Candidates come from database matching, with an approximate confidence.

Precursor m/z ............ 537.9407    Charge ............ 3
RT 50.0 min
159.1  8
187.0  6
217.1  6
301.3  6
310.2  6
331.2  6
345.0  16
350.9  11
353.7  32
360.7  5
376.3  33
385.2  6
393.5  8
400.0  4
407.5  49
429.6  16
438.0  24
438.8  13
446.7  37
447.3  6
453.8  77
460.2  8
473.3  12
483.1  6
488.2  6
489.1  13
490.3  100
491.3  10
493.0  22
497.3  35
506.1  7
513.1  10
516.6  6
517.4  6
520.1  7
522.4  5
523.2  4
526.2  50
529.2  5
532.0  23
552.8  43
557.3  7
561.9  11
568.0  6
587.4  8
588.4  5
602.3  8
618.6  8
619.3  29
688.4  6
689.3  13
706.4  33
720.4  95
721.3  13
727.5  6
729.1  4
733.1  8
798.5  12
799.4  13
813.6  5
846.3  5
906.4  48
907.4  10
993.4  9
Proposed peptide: [TMT6plex]-DDPYWSENK[TMT6plex] - 99%
Chemical formula: C67[13C]8H108N14[15N]2O23
Mass error: +1.3 ppm
Backbone bonds with an ion: 7 of 8
Protein: SAFB-like transcription modulator (SLTM, Q9NWH9)
Taxon: Homo sapiens
Peak identities: 159.1 imm W | 310.2 y3^2 | 353.7 y4^2 | 360.7 b4^2 | 376.3 y1 | 446.7 y5^2 | 453.8 b5^2 | 460.2 b2 | 473.3 y2-NH3 | 490.3 y2 | 491.3 y2 iso1 | 497.3 b6^2 | 529.2 a3 | 532.0 prec-H2O^3 | 552.8 b7-H2O^2 | 557.3 b3 | 561.9 b7^2 | 602.3 y3-NH3 | 618.6 b8^2 | 619.3 y3 | 688.4 y4-H2O | 689.3 y4-NH3 | 706.4 y4 | 720.4 b4 | 721.3 b4 iso1 | 906.4 b5 | 907.4 b5 iso1 | 993.4 b6

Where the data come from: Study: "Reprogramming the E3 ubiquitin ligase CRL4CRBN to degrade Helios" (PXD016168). The biological material was derived from Homo sapiens. Experimental condition: run type: fraction series; strain: Jurkat; material: cells; health: T-cell acute lymphoblastic leukemia cell line; time: 4 hours; tmt channels: vehicle (DMSO) x3, ALV1 1 µM, ALV2 1 µM; fraction: 6. The proteins were cleaved with trypsin. Mass spectrometer: Orbitrap Fusion Lumos. Fragmentation method: CID. The fragment scans are low resolution (about ±0.5 m/z).